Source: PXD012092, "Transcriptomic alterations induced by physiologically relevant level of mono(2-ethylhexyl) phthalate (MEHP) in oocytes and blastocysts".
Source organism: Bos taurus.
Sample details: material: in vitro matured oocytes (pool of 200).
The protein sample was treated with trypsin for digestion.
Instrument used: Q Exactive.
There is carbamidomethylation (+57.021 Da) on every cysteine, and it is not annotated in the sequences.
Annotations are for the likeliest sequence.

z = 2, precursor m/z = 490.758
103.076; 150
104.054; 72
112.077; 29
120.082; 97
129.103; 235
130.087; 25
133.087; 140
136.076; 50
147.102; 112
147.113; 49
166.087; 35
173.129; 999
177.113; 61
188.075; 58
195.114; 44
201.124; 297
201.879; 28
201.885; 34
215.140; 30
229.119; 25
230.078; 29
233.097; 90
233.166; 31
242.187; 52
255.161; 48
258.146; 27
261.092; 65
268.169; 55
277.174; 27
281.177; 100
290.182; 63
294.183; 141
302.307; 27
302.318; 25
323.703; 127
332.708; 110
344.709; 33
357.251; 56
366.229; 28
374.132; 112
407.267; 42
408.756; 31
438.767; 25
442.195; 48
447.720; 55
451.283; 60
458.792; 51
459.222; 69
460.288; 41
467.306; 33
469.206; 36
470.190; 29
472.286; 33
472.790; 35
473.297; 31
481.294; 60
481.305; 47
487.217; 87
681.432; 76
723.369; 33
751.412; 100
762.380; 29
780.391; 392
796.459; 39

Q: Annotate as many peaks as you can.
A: 120.082 (immonium F), 166.087 (y(1)), 173.129 (a(2)), 201.124 (b(2)), 229.119 (internal-DL), 230.078 (internal-ND), 242.187 (internal-LK), 258.146 (b(3)), 294.183 (y(2)), 374.132 (internal-GSND), 407.267 (y(3)), 442.195 (b(5)-NH3), 459.222 (b(5)), 723.369 (y(6)), 762.380 (y(7)-H2O), 780.391 (y(7))

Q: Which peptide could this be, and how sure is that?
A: SLGSNDLKF [near certain]